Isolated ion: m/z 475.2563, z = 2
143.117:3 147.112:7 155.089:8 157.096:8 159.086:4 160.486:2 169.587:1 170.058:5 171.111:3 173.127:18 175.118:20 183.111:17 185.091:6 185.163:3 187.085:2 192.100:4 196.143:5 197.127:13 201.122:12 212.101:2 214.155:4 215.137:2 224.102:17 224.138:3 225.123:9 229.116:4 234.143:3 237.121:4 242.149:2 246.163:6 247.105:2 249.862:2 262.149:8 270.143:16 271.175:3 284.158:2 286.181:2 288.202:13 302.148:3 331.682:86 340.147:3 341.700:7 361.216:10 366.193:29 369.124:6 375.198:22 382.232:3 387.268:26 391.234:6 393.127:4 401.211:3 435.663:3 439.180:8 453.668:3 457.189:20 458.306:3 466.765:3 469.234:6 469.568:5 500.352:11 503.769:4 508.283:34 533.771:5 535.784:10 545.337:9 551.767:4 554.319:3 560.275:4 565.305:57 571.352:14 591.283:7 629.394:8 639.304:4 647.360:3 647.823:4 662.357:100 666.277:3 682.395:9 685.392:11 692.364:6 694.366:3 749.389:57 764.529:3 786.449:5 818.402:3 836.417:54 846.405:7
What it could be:
#1 LSSPGFVSR	99%
Molecular formula: C42H68N12O13
Monoisotopic mass: 948.5029 Da
Precursor error: -5.1 ppm
Matched intensity: 59%
Bond coverage: 8 of 8
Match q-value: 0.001
Precursor neutral mass: 948.498 Da
Residues the ladder does not order: none
Explained peaks:
662.357	y6+
331.682	y6++
749.389	y7+
565.305	y5+
836.417	y8+
508.283	y4+
366.193	y7-H2O++
375.198	y7++
175.118	y1+
173.127	a2+
183.111	b2-H2O+
270.143	b3-H2O+
201.122	b2+
361.216	y3+
262.149	y2+
157.096	int SP-CO
185.091	int SP
302.148	int PGF
818.402	y8-H2O+

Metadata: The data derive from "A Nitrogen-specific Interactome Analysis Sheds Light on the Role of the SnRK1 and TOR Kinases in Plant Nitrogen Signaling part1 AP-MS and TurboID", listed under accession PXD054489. Sample: Arabidopsis thaliana. Recorded for this sample: strain: PSB-D cell culture; material: cell suspension culture cells. Protease for the digest: trypsin. The spectra were recorded on Q Exactive.